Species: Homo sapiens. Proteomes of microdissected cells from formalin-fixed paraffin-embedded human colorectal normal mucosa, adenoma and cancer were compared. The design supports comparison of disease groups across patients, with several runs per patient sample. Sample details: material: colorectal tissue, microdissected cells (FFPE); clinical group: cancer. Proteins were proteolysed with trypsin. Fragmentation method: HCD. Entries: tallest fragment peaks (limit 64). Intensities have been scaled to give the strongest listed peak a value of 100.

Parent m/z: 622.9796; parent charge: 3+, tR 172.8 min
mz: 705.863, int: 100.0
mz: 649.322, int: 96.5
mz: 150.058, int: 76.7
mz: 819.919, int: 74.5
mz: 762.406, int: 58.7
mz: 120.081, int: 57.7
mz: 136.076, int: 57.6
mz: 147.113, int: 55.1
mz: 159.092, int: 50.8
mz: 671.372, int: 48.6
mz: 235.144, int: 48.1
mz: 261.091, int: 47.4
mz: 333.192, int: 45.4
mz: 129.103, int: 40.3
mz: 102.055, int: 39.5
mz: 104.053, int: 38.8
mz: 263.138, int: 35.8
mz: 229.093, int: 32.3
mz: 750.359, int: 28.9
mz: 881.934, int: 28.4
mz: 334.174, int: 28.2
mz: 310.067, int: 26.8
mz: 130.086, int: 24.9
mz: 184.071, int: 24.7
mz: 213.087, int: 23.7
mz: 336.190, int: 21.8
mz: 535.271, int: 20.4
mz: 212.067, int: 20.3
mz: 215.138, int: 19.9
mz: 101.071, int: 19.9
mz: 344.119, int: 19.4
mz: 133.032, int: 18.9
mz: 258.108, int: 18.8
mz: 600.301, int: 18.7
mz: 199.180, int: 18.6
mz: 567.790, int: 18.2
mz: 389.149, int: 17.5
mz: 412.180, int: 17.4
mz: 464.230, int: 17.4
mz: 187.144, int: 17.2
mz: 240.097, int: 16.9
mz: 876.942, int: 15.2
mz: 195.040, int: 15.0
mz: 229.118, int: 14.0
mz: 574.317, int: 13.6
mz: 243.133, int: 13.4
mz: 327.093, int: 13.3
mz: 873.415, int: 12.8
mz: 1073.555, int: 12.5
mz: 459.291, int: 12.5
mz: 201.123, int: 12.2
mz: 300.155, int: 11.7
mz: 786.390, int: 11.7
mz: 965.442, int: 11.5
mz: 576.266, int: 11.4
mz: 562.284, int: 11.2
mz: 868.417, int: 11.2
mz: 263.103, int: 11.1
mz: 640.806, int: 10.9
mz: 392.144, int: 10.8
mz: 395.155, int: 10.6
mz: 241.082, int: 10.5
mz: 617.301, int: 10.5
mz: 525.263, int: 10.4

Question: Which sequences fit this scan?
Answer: NNDLLYRDLSQAMWK (99%)

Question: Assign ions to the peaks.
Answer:
  101.071 imm(Q)
  104.053 imm(M)
  129.103 y1-H2O
  130.086 y1-NH3
  136.076 imm(Y)
  147.113 y1
  159.092 imm(W)
  201.123 int LS
  212.067 b2-NH3
  229.093 b2
  229.118 int DL
  327.093 b3-NH3
  333.192 y2
  344.119 b3
  464.230 y3
  535.271 y4
  567.790 y9 2+
  617.301 prec-NH3 3+
  640.806 y10-NH3 2+
  649.322 y10 2+
  705.863 y11 2+
  750.359 y6
  762.406 y12 2+
  819.919 y13 2+
  876.942 y14 2+

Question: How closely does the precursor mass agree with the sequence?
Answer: The mass error is +4.0 ppm, as the calculated m/z is 622.9771.

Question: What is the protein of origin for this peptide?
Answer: Unconventional myosin-Ib (MYO1B, O43795), residues 530 to 544.